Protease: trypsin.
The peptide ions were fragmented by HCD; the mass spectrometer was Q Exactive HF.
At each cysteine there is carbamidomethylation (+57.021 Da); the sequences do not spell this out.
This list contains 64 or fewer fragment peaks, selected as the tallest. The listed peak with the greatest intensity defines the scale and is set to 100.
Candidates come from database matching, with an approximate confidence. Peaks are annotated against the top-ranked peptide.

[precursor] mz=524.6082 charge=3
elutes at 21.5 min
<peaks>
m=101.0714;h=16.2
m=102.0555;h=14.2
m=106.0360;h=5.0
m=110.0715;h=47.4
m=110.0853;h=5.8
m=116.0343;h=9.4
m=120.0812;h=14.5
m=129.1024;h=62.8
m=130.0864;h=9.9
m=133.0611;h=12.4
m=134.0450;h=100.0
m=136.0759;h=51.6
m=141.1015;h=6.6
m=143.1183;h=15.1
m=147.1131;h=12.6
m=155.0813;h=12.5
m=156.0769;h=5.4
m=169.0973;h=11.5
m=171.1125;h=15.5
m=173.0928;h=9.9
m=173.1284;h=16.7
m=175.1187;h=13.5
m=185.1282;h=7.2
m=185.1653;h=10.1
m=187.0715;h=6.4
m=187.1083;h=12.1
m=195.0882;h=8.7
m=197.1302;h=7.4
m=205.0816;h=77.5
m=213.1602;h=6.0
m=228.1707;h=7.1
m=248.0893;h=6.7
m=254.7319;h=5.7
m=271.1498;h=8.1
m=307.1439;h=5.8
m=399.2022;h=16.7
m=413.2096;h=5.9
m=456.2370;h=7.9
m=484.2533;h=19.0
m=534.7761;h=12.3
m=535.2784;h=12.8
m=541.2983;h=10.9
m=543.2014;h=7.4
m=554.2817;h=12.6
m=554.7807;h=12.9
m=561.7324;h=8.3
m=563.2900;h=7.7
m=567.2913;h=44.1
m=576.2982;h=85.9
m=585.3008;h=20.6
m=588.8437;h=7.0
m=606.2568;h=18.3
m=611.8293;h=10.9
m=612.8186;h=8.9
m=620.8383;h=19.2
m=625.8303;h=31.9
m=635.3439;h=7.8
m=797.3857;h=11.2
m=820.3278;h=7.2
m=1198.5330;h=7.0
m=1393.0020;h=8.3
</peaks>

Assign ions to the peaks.
134.0450 y1 | 205.0816 y2 | 228.1707 b2 | 797.3857 b7 | 399.2022 b7++ | 484.2533 b9++ | 534.7761 b10++ | 585.3008 b11++ | 116.0343 y1-H2O | 187.0715 y2-H2O | 576.2982 b11-H2O++ | 625.8303 b12-H2O++ | 143.1183 int. IG-CO | 171.1125 int. IG | 102.0555 imm. E | 110.0715 imm. H | 535.2784 b10++ M+1

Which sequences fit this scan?
1. KVVM(ox)GEHIGTTVVAD (99%)

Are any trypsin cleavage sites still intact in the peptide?
Yes, 1; the enzyme did not cut after K1.

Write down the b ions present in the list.
b2, b7, b9, b10 and b11.